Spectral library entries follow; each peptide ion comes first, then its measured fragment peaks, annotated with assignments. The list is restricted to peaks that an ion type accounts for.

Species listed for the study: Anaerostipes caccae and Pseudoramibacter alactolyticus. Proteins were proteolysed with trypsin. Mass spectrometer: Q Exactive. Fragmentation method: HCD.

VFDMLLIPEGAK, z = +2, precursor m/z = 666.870
104.053 10 imm M
120.081 60 imm F
129.102 20 y1-H2O
130.086 5 y1-NH3
147.113 8 y1
201.124 9 y2-NH3
219.149 45 a2
227.175 8 int LL
245.131 9 int ML
247.074 8 int DM
247.144 15 b2
263.103 7 int FD
275.171 18 y3
355.162 9 int PEGA
360.158 17 int DML
362.171 41 b3
386.203 5 y4-H2O
394.141 10 int FDM
473.243 10 int DMLL
501.267 100 y5
507.226 5 int FDML
614.351 26 y6
727.435 27 y7
840.520 15 y8
1086.586 23 y10
Probability correct: 99%

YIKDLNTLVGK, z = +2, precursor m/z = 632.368
129.102 100 y1-H2O
130.086 17 y1-NH3
136.076 88 imm Y
147.113 30 y1
186.124 8 y2-H2O
187.108 21 y2-NH3
187.144 8 int TL-CO
200.141 6 int LN-CO
204.134 46 y2
215.140 10 int TL
216.099 7 int NT
228.134 14 int LN
249.160 73 a2
277.154 8 b2
303.202 15 y3
329.184 6 int LNT
444.207 6 int DLNT
485.783 10 y9-NH3^2
494.298 46 y9^2
520.274 6 b4
550.840 6 y10^2
744.456 18 y7
859.495 35 y8
987.582 49 y9
Probability correct: 99%

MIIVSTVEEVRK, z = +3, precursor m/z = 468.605
102.055 13 imm E
104.053 47 imm M
129.102 46 y1-H2O
147.113 16 y1
173.130 7 int TV-CO
185.165 50 int IV-CO
199.182 24 int II-CO
201.123 7 int TV
213.160 23 int IV
217.137 100 a2
227.176 18 int II
245.132 22 b2
358.215 8 b3
402.283 8 y3
474.260 17 y8^2
523.794 18 y9^2
531.322 8 y4
580.338 10 y10^2
660.368 39 y5
759.431 19 y6
860.469 15 y7
947.516 66 y8
1046.574 20 y9
Probability correct: 99%

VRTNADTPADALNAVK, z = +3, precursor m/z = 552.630
120.080 15 b2-NH3^2
129.102 28 y1-H2O
130.086 6 y1-NH3
147.113 22 y1
239.150 8 b2-NH3
246.180 7 y2
284.124 15 int PAD
299.171 9 int ALN
317.219 7 y3
379.694 6 b7^2
419.218 8 b8-H2O^2
431.260 16 y4
449.753 42 y9^2
471.268 15 b4
514.310 12 a5
542.307 17 b5
544.345 11 y5
604.307 12 b12-H2O^2
615.385 18 y6
657.331 100 b6
730.405 44 y7
740.370 18 b7-H2O
746.382 12 b15-H2O^2
758.381 53 b7
801.447 35 y8
898.499 45 y9
Probability correct: 99%

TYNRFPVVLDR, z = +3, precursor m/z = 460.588
112.087 18 imm R-NH3
120.081 98 imm F
136.076 71 imm Y
158.094 18 y1-NH3
169.134 17 int PV-CO
175.119 95 y1
197.128 19 int PV
237.124 100 a2
273.119 14 y2-NH3
403.229 54 y3
502.299 98 y4
535.263 32 b4
558.316 66 y9^2
601.359 27 y5
639.844 39 y10^2
682.329 34 b5
698.420 21 y6
878.439 23 b7
Probability correct: 99%